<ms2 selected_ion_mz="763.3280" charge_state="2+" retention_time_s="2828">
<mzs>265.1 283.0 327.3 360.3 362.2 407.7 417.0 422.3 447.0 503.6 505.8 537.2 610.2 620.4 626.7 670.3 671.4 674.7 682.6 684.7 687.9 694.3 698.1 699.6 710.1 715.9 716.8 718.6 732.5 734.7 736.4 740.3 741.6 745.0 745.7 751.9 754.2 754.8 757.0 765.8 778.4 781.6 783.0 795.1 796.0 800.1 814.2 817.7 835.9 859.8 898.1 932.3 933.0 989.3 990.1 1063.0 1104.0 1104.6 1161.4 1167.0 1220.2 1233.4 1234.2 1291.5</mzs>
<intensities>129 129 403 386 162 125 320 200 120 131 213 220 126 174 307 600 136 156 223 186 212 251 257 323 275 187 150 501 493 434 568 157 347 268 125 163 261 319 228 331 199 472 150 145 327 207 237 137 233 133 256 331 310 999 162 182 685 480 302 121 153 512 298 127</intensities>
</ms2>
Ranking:
- YEEDGPVDM(ox)DALR 0.98
Chemical formula: C63H96N16O26S
Monoisotopic mass: 1524.6402 Da
Precursor mass error: +0.8 ppm
Intensity explained: 21%
Bond coverage: 5 of 12
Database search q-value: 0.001
Source protein: HMA domain-containing protein (Defa_03180, A0ABQ0E557)
Residues: 42-54
Species: Desulfovibrio falkowii
Observed mass: 1524.641 Da
Fragment annotation: 736.4 [y6], 932.3 [y8], 989.3 [y9], 1104.6 [y10], 1233.4 [y11], 422.3 [b3], 537.2 [b4], 265.1 [a2], 754.2 [parent-H2O^2]

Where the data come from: The specimen is from Desulfovibrio falkowii. Sample details: strain: G11 (DSM 7057); material: cells; medium: heterotrophic (acetate/H2/CO2/sulphate); time: late exponential phase. The peptides result from digestion with trypsin. Fragmentation was carried out by CID, with LTQ Orbitrap as the instrument. MS2 resolution: low (0.5 m/z tolerance).